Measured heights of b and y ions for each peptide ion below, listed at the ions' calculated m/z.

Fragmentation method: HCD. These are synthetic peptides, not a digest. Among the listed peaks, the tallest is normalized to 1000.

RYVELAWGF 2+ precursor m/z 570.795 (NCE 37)
(166.086 1000) y1,
(223.108 388) y2,
(409.187 33) y3,
(548.283 307) b4,
(661.367 331) b5,
(732.404 807) b6,
(918.483 153) b7,
(975.505 159) b8

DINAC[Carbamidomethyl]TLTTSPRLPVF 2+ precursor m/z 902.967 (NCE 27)
(166.086 26) y1,
(229.118 182) b2,
(265.155 22) y2,
(343.161 560) b3,
(362.207 274) y3,
(414.198 491) b4,
(475.292 52) y4,
(574.229 102) b5,
(631.393 45) y5,
(665.825 10) b12++,
(675.277 145) b6,
(696.371 34) y12++,
(722.367 14) b13++,
(728.445 1000) y6,
(770.893 32) b14++,
(788.361 133) b7,
(788.911 28) y14++,
(815.477 789) y7,
(820.427 24) b15++,
(889.408 92) b8,
(916.525 643) y8,
(990.456 19) b9,
(1017.573 949) y9,
(1077.488 22) b10,
(1130.657 378) y10,
(1231.704 419) y11,
(1330.642 28) b12,
(1391.735 233) y12,
(1443.726 64) b13,
(1462.772 60) y13

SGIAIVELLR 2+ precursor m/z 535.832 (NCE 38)
(145.061 81) b2,
(175.119 304) y1,
(258.145 824) b3,
(288.203 84) y2,
(315.203 10) y5++,
(329.182 446) b4,
(371.745 4) y6++,
(401.287 235) y3,
(442.266 44) b5,
(530.330 340) y4,
(541.334 5) b6,
(629.398 962) y5,
(742.482 648) y6,
(813.519 1000) y7,
(926.603 29) y8,
(983.625 11) y9

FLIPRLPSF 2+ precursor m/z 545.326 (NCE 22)
(166.086 18) y1,
(261.160 618) b2,
(350.171 29) y3,
(358.708 21) y6++,
(370.745 4) b6++,
(374.244 181) b3,
(415.250 149) y7++,
(419.271 5) b7++,
(462.787 7) b8++,
(471.297 2) b4,
(471.792 5) y8++,
(619.356 8) y5,
(627.398 5) b5,
(716.409 1000) y6,
(740.482 38) b6,
(829.493 313) y7,
(924.567 28) b8,
(942.577 22) y8